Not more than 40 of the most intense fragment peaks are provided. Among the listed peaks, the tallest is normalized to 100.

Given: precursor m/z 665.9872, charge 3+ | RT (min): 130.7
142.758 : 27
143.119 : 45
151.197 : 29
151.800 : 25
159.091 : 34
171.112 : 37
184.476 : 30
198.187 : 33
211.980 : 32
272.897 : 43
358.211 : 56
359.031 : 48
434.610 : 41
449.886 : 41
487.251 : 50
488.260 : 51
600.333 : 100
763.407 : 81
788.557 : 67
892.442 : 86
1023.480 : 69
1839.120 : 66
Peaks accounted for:
600.333  y5
892.442  y7
763.407  y6
1023.480  y8
358.211  y3
487.251  y4
143.119  a2
171.112  b2
159.091  W immonium
First choice: GITWGEDTLMEYLENPK
Match probability: 90%
PTMs: none; Chemical formula: C89H134N20O30S; Calculated monoisotopic mass: 1994.9295 Da; Matched intensity: 51%; Backbone bonds with an ion: 7 of 16; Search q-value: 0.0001

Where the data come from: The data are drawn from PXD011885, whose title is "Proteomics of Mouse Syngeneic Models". Taxon: Mus musculus. Sample details: strain: F9; tumor type: teratocarcinoma; extract: membrane-enriched fraction. The digest was prepared with trypsin. The measurements used Q Exactive as the mass spectrometer and HCD for fragmentation.